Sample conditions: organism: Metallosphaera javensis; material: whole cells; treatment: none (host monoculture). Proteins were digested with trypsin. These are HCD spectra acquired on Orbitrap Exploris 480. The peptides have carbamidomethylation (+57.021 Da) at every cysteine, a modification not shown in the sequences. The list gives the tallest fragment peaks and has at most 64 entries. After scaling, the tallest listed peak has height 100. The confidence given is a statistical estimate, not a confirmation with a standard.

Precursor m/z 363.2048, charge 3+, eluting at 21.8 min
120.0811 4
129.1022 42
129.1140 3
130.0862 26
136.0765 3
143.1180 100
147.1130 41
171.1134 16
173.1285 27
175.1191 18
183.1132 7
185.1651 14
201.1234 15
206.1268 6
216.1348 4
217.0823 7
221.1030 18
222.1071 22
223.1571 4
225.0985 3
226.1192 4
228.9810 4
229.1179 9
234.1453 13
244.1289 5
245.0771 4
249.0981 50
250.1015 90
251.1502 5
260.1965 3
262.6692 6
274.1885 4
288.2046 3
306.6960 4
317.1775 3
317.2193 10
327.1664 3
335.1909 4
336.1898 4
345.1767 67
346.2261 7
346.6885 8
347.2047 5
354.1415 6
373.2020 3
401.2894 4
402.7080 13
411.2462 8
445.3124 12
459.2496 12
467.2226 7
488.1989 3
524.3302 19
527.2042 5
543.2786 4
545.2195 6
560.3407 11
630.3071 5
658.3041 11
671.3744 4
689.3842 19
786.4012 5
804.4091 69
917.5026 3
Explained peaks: y1-H2O = 129.1022, y1-NH3 = 130.0862, a2 = 143.1180, y1 = 147.1130, b2 = 171.1134, y4++ = 223.1571, y2 = 260.1965, y3 = 317.2193, y6-H2O++ = 336.1898, y7++ = 402.7080, y4 = 445.3124, y8++ = 459.2496, internal-DEDK = 488.1989, y5 = 560.3407, y6-H2O = 671.3744, y6 = 689.3842, y7-H2O = 786.4012, y7 = 804.4091, y8 = 917.5026
Rank 1: AVIDEDKGIK - confident
Modified residues: none; Mass error: +0.4 ppm; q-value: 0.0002; Order not shown by the fragments: A1-V2